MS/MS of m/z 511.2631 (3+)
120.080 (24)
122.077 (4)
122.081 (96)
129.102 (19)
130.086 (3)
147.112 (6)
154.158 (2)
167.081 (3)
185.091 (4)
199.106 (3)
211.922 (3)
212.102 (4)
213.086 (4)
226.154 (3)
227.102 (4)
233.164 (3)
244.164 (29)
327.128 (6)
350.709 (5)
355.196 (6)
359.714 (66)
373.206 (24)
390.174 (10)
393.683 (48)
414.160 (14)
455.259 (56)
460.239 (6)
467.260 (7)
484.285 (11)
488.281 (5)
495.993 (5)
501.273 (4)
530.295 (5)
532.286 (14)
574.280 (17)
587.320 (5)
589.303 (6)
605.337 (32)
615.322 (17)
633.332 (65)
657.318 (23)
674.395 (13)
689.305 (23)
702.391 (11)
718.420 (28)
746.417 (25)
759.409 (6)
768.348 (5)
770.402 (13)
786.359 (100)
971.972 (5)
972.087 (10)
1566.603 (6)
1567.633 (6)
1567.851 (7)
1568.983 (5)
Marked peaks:
y1 +K 147.11
y3 +PE 373.21
y4 +S 460.24
y5 +N 574.28
y6 +D 689.31
y7 +P 786.36
y7(2+) 393.68
b4 532.29
b5 +T 633.33
b6 +I 746.42
y1-H2O 129.10
y1-NH3 130.09
y3-H2O 355.20
y7-H2O 768.35
b5-H2O 615.32
a2 233.16
a5 605.34
a6 718.42
internal SP-H2O 167.08
internal SP 185.09
internal PE-CO 199.11
internal PD 213.09
internal PE 227.10
internal PDN 327.13
internal PDNS 414.16
imm. F 120.08
Best match: LFRDTIPDNSPEK
Chance of being right: 0.95
Modified residues: none | Formula: C67H106N18O23 | Calculated monoisotopic mass: 1530.7678 Da | Matched intensity: 54% | Backbone bonds with an ion: 8 of 12 | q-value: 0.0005 | Neutral mass: 1530.767 Da

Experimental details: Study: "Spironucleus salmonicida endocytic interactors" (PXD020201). The biological material was derived from Spironucleus salmonicida. Experimental condition: extract: native anti-HA co-immunoprecipitation eluate. Digestion protease: trypsin. Spectrometer: Orbitrap Fusion Lumos.